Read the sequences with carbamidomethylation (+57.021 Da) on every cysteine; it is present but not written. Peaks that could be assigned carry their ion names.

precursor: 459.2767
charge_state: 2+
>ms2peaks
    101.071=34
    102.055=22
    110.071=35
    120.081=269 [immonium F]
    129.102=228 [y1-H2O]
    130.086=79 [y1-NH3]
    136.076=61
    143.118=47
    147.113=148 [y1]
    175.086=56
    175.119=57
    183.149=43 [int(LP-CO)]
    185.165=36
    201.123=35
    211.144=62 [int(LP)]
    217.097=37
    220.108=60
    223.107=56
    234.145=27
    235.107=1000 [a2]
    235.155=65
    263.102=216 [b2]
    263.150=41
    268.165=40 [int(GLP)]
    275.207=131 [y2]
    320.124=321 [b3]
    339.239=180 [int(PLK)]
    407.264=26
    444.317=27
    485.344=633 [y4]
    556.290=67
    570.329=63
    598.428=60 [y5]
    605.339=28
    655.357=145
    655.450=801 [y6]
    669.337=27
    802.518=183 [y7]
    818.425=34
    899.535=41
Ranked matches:
* DFGLPLKK (0.99)
Elemental formula: C44H72N10O11
Monoisotopic mass: 916.5382 Da
Mass error: +0.7 ppm
Bonds covered: 6 of 7

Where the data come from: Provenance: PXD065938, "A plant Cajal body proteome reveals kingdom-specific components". The sample derives from Nicotiana benthamiana. Sample details: material: leaf nuclear fractions and isolated Cajal bodies; extract: fluorescence-activated sorted nuclei and particles, crosslink reversed; method: label-free, Orbitrap Exploris 480, top20 HCD; pooled peak list. The proteins underwent trypsin digestion. The peak lists were processed by MaxQuant, which moves fragments of known charge to their 1+ m/z.